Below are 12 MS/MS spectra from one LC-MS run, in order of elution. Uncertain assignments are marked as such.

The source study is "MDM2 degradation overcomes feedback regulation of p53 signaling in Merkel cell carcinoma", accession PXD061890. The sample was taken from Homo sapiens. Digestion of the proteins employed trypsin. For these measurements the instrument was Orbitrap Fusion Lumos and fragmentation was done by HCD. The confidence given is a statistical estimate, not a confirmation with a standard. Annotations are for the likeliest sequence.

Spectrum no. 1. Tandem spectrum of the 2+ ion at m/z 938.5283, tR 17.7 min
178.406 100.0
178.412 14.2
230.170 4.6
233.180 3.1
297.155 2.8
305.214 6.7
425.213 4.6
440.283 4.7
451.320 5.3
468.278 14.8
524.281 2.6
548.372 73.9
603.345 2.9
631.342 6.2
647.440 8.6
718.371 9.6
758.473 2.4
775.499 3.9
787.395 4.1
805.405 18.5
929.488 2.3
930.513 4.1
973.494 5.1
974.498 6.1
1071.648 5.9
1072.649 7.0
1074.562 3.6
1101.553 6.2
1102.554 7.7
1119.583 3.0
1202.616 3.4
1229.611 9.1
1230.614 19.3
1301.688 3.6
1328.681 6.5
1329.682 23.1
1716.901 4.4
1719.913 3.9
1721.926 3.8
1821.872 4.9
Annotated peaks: y2 at 548.372 | b4 at 805.405 | b1 at 468.278 | b3 at 718.371 | b8 at 1229.611 | y3 at 647.440 | b7 13C at 1102.554 | y7 13C at 1072.649 | tag ion at 305.214 | b9 at 1328.681 | b7 at 1101.553 | b2 at 631.342 | b6 13C at 974.498 | y7 at 1071.648 | y1 at 451.320 | b6 at 973.494 | a1 at 440.283 | internal PAQQ at 425.213 | b4-H2O at 787.395 | y4 at 775.499 | a2 at 603.345 | internal PAQ at 297.155 | internal PAQQV at 524.281 | y4-NH3 at 758.473
Possible sequences:
#1 (tmtpro)-YYSSPAQQVPK(tmtpro) - 0.99
Formula: C74[13C]14H136N16[15N]4O24
Precursor neutral mass: 1875.042 Da

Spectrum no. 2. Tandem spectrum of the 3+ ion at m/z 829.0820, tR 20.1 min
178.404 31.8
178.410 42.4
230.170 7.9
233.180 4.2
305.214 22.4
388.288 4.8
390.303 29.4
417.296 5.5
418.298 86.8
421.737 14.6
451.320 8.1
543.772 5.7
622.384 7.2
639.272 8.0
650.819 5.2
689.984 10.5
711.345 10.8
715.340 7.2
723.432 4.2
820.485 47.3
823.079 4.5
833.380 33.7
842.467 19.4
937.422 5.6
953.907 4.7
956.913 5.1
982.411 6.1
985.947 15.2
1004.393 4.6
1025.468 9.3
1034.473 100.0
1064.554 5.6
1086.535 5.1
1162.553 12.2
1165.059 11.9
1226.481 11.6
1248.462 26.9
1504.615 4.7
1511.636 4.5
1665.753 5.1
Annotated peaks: y16^2+ at 1034.473 | b1 at 418.298 | y5 at 820.485 | a1 at 390.303 | tag ion at 305.214 | y15^2+ at 985.947 | y16^3+ at 689.984 | y16-H2O^2+ at 1025.468 | y1 at 451.320 | internal PPNTND at 639.272 | y10^2+ at 715.340 | y3 at 622.384 | y7^2+ at 543.772 | y14^2+ at 937.422 | y9^2+ at 650.819 | y7 at 1086.535 | b12 at 1665.753 | p-H2O^3+ at 823.079 | y4 at 723.432
Possible sequences:
#1 (tmtpro)-LPPNTNDEVDEDPTGNK(tmtpro) with a sodium ion in place of a proton (+21.982 Da) (unlocalised) - 0.90
Precursor neutral mass: 2484.224 Da

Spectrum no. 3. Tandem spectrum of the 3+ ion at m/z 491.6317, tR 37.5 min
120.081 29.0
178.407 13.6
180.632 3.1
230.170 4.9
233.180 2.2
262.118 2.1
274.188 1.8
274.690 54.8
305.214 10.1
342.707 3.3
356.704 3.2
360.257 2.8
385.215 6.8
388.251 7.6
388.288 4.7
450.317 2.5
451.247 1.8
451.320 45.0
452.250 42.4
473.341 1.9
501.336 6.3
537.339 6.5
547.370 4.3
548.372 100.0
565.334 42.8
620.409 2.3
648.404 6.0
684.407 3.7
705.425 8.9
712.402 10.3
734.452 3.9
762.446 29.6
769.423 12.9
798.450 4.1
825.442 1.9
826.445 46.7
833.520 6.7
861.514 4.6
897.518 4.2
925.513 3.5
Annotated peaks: y2 at 548.372 | y2^2+ at 274.690 | b5 at 826.445 | y1 at 451.320 | b2 at 565.334 | b1 at 452.250 | b5-CH4SO at 762.446 | immonium F at 120.081 | b4 at 769.423 | b3 at 712.402 | tag ion at 305.214 | b4-CH4SO at 705.425 | a2 at 537.339 | b2-CH4SO at 501.336 | b3-CH4SO at 648.404 | b6-CH4SO at 861.514 | a6 at 897.518 | a5 at 798.450 | a3 at 684.407 | b6 at 925.513 | internal FGG at 262.118
Possible sequences:
#1 (tmtpro)-M(ox)LFGGVPK(tmtpro) - 0.99
Formula: C56[13C]14H115N11[15N]4O16S
Precursor neutral mass: 1471.873 Da

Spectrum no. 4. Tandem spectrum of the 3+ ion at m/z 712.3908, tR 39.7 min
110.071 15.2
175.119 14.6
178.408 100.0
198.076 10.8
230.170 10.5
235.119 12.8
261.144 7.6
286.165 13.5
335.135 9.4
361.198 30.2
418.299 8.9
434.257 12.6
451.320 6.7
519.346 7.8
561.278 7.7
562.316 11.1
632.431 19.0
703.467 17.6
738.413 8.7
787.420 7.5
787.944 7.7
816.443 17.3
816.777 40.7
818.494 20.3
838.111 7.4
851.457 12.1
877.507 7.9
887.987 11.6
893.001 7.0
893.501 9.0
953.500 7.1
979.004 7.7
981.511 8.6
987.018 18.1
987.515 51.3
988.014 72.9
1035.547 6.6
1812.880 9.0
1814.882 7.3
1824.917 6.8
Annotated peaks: none made
Possible sequences: no confident match
Precursor neutral mass: 2134.151 Da

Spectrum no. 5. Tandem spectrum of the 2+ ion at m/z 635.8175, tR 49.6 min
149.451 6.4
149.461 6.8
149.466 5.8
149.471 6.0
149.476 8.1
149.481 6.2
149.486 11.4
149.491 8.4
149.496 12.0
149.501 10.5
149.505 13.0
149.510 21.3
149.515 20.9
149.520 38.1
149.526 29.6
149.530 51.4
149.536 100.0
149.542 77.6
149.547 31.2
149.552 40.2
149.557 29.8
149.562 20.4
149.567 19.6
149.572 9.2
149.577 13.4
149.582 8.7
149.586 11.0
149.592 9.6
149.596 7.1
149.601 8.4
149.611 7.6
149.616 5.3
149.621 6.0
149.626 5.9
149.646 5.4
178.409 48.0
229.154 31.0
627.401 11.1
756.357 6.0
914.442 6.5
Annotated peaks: none made
Possible sequences: none found
Precursor neutral mass: 1269.620 Da

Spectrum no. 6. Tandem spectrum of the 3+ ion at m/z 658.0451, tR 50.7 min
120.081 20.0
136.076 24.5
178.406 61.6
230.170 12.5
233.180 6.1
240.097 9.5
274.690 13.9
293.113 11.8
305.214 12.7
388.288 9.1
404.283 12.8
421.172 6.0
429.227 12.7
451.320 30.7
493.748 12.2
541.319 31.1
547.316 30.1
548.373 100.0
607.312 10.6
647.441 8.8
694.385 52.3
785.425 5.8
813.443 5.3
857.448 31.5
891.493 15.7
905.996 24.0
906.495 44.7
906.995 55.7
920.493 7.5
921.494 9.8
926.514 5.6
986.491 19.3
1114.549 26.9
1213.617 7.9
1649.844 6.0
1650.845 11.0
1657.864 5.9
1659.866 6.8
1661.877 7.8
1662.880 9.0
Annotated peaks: none made
Possible sequences: unidentified
Precursor neutral mass: 1971.113 Da

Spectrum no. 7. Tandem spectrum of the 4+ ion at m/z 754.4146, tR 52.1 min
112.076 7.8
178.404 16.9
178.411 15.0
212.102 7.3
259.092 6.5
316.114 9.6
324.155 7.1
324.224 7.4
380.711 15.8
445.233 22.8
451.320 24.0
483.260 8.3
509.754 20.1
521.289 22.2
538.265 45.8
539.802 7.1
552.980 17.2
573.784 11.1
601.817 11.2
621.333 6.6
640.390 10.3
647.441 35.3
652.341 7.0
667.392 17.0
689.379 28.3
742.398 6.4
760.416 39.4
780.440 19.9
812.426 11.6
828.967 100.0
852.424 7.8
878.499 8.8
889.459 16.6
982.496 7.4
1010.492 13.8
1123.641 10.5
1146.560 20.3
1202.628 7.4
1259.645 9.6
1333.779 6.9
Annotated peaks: none made
Possible sequences: none found
Precursor neutral mass: 3013.629 Da

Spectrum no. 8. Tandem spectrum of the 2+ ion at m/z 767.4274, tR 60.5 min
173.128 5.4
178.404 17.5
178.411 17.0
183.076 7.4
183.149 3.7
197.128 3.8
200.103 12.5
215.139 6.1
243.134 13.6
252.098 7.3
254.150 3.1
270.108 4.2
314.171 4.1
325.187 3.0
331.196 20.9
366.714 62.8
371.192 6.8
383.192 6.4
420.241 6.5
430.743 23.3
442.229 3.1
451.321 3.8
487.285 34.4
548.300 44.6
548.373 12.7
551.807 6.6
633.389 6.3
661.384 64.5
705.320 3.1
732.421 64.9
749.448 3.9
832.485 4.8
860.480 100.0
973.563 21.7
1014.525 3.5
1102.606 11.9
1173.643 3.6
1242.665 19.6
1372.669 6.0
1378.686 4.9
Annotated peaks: b5 at 860.480 | b4 at 732.421 | b3 at 661.384 | b2 at 548.300 | b6 at 973.563 | b9-H2O at 1242.665 | internal LE at 243.134 | internal AQ at 200.103 | b7 at 1102.606 | internal QLE at 371.192 | b1 at 420.241 | a3 at 633.389 | internal LE-CO at 215.139 | a5 at 832.485 | internal LEA at 314.171 | b8 at 1173.643 | internal AQLE at 442.229
Possible sequences:
#1 (tmtpro)-DQIAQLEASLAA - 0.99
Formula: C60[13C]7H113N15[15N]2O23
Precursor neutral mass: 1532.840 Da

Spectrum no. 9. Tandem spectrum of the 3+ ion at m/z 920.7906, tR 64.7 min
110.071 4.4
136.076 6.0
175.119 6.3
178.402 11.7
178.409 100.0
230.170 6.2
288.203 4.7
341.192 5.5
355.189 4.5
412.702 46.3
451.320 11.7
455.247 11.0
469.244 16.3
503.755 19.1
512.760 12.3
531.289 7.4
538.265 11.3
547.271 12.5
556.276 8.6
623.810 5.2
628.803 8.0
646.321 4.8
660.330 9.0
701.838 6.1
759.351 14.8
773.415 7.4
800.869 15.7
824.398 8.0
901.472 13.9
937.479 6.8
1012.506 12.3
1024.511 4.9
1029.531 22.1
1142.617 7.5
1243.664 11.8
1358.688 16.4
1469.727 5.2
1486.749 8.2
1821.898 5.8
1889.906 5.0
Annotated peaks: b4^2+ at 412.702 | y8 at 1029.531 | b6-H2O^2+ at 503.755 | y11 at 1358.688 | b5^2+ at 469.244 | b11-H2O^2+ at 800.869 | b10^2+ at 759.351 | y7 at 901.472 | b7-H2O^2+ at 547.271 | b6^2+ at 512.760 | y8-NH3 at 1012.506 | y10 at 1243.664 | y5 at 660.330 | b7^2+ at 556.276 | y12 at 1486.749 | b8-H2O^2+ at 628.803 | b4 at 824.398 | y9 at 1142.617 | y6 at 773.415 | y4 at 531.289 | b5 at 937.479 | y1 at 175.119 | b9^2+ at 701.838 | immonium Y at 136.076 | y12-NH3 at 1469.727 | b6 at 1024.511 | y2 at 288.203 | b3^2+ at 355.189 | immonium H at 110.071
Possible sequences:
#1 (tmtpro)-H(ox)NHDLSSYQDTIQQLENELR - 0.40
#2 (tmtpro)-HNH(ox)DLSSYQDTIQQLENELR - 0.35
#3 another sequence or form - 0.25
Precursor neutral mass: 2759.350 Da

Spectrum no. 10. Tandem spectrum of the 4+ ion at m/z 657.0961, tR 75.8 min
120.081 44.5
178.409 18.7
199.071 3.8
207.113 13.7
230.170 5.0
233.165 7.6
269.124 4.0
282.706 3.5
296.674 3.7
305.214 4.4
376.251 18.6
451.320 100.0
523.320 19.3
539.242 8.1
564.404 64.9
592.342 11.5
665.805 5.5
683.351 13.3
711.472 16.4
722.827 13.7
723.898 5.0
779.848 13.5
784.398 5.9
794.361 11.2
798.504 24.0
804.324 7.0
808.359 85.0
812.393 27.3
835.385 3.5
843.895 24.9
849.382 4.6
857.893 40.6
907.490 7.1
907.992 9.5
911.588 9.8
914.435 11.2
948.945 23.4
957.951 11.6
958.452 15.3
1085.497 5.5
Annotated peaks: y1 at 451.320 | y2 at 564.404 | immonium F at 120.081 | b4 at 812.393 | y4 at 798.504 | b2 at 523.320 | b1 at 376.251 | y3 at 711.472 | b3 at 683.351 | y5 at 911.588 | y14^2+ 13C at 907.992 | y14^2+ at 907.490 | a4 at 784.398 | y10^2+ at 723.898 | tag ion at 305.214 | internal PGN at 269.124 | y2^2+ at 282.706
Possible sequences:
#1 (tmtpro)-AFC(cam)EPGNVENNGVLSFIK(tmtpro) plus a sodium ion in place of a proton (+21.982 Da), site not determined - 0.90
Precursor neutral mass: 2624.355 Da

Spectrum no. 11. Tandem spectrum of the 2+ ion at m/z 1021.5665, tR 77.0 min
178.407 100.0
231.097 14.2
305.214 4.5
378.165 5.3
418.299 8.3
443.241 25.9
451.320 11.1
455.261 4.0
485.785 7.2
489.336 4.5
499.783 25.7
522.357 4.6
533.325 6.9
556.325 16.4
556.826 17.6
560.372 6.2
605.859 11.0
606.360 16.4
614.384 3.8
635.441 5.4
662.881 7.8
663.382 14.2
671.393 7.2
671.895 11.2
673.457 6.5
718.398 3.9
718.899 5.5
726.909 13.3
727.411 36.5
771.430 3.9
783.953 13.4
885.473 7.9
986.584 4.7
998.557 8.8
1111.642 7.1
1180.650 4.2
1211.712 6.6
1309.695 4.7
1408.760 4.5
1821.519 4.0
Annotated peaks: b7^2+ 13C at 556.826 | b7^2+ at 556.325 | b8^2+ 13C at 606.360 | y2 at 231.097 | b10^2+ at 726.909 | b8^2+ at 605.859 | b6 at 998.557 | b1 at 418.299 | b5 at 885.473 | b9^2+ at 662.881 | b7 at 1111.642 | b2 at 533.325 | b10-NH3^2+ 13C at 718.899 | y3 at 378.165 | tag ion at 305.214 | y12 at 1408.760 | internal IVNQ at 455.261 | b10-NH3^2+ at 718.398 | b4 at 771.430
Possible sequences:
#1 (tmtpro)-IDTHNIIVNQLVFPD - 0.99
Formula: C87[13C]7H149N21[15N]2O27
Precursor neutral mass: 2041.118 Da

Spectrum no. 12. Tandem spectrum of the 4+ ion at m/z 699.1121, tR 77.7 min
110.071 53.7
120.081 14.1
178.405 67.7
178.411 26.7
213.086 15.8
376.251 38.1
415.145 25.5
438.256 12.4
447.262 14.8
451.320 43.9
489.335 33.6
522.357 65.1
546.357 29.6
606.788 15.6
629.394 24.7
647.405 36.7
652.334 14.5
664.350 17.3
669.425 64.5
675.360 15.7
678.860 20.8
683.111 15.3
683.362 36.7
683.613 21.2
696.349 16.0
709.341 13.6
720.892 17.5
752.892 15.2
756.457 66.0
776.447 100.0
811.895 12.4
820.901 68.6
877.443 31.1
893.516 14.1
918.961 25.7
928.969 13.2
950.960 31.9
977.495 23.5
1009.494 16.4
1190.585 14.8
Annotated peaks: b5 at 776.447 | y4 at 756.457 | y2 at 522.357 | y3 at 669.425 | immonium H at 110.071 | y1 at 451.320 | b1 at 376.251 | p-CH4SO^4+ 13C at 683.362 | b4 at 647.405 | b2 at 489.335 | b3 at 546.357 | internal PDSD at 415.145 | b4-H2O at 629.394 | y15-CH4SO^2+ at 977.495 | p-CH4SO^4+ 13C2 at 683.613 | y10-CH4SO^2+ at 720.892 | y9-CH4SO^2+ at 664.350 | y15^2+ at 1009.494 | y9^2+ at 696.349 | internal PD at 213.086 | p-CH4SO^4+ at 683.111 | y10^2+ at 752.892 | b9 at 1190.585 | y5^2+ at 447.262 | y5 at 893.516 | immonium F at 120.081 | y5-H2O^2+ at 438.256
Possible sequences:
#1 (tmtpro)-AIGTEPDSDVLSEIM(ox)HSFAK(tmtpro), carrying a sodium ion in place of a proton (+21.982 Da) at an undetermined site - 0.90
Precursor neutral mass: 2792.419 Da